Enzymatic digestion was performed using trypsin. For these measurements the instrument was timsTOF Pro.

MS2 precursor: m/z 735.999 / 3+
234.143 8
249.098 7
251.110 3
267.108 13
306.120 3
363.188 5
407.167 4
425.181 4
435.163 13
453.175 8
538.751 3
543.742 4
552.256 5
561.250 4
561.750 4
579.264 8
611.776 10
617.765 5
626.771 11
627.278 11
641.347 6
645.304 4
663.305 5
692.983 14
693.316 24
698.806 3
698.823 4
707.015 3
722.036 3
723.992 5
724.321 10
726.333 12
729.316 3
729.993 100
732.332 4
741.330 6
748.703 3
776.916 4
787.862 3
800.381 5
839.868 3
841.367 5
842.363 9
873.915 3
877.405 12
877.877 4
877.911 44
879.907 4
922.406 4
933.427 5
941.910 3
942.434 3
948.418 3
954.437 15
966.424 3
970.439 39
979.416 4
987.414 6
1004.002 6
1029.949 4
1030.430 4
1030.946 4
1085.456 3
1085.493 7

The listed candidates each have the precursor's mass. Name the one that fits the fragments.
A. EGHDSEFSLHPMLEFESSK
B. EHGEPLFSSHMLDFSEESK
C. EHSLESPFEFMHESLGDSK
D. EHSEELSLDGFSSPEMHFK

B

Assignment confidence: 99%
Peaks accounted for:
precursor-H2O+++	729.993
y17++	970.439
y18+++ 13C	693.316
y8+	954.437
y18+++	692.983
b2+	267.108
b4-H2O+	435.163
y15++	877.405
y6+	726.333
b11++ 13C	627.278
b11++	626.771
y10++	611.776
b4+	453.175
y5+	579.264
y2+	234.143
b2-H2O+	249.098
y9+	1085.493
y16-NH3++	933.427
b6+	663.305
y7+	841.367
b11-H2O++	617.765
y3+	363.188
b10-H2O++	552.256
b6-H2O+	645.304
b10++ 13C	561.750
b10++	561.250
b16++	922.406
b18++	1030.430
y18-H2O++	1029.949
b3-H2O+	306.120
y12++	698.806
b9-H2O+	966.424